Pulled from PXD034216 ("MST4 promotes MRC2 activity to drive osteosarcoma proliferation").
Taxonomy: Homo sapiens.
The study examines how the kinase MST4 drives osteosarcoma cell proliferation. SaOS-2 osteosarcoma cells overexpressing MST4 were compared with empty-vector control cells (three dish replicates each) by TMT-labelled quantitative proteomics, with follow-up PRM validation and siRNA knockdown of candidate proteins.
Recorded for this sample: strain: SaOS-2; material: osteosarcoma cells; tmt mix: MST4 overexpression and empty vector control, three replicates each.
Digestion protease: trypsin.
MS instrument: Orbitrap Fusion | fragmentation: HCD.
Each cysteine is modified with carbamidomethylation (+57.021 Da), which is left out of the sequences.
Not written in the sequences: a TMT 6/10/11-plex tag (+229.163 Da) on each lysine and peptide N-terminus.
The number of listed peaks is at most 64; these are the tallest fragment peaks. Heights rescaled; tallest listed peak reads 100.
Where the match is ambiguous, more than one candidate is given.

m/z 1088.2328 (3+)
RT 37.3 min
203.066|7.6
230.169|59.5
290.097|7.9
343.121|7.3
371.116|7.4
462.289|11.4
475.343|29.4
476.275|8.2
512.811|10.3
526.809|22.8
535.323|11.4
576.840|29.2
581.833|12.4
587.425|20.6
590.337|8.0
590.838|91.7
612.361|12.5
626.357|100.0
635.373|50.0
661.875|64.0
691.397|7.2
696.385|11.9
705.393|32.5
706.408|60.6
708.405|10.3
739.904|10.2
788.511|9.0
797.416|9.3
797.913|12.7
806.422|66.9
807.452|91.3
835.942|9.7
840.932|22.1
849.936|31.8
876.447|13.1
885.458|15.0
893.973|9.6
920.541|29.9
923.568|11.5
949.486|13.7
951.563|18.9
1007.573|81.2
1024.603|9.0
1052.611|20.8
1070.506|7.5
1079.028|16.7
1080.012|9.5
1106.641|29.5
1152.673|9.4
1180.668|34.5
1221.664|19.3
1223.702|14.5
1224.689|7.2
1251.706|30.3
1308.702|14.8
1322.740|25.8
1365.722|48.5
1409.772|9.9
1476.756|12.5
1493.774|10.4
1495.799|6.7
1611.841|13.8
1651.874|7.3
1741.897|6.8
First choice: KGGSYTQAASSDSAQGSDVSLTACKV, 0.99
Chemical formula: C128[13C]12H231N34[15N]3O49S; Calculated monoisotopic mass: 3261.6756 Da; Intensity explained: 86%; Cleavages seen: 20 of 25; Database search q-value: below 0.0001; Protein: HLA class I histocompatibility antigen, A alpha chain (HLA-A, P04439); Species: Homo sapiens; Neutral mass: 3261.677 Da; Order not shown by the fragments: G2-Y5, S11-D12, K25-V26
Ions assigned: {"int. SD": 203.066, "tag ion": 230.169, "int. SSD": 290.097, "y2+": 475.343, "b6++": 526.809, "b7-H2O++": 581.833, "b1+": 587.425, "b7++": 590.838, "b8++": 626.357, "y3+": 635.373, "b9++": 661.875, "b10-H2O++": 696.385, "b10++": 705.393, "y4+": 706.408, "b11-H2O++": 739.904, "b12-H2O++": 797.416, "b12-NH3++": 797.913, "b12++": 806.422, "y5+": 807.452, "b13-H2O++": 840.932, "b13++": 849.936, "b14-H2O++": 876.447, "b14++": 885.458, "y6+": 920.541, "a5+": 923.568, "b15++": 949.486, "b5+": 951.563, "y7+": 1007.573, "b6+": 1052.611, "b18-NH3++": 1070.506, "b18++": 1079.028, "y8+": 1106.641, "a7+": 1152.673, "b7+": 1180.668, "y9+": 1221.664, "b8+": 1251.706, "y10+": 1308.702, "b9+": 1322.740, "y11+": 1365.722, "b10+": 1409.772, "y12-NH3+": 1476.756, "y12+": 1493.774, "b12+": 1611.841}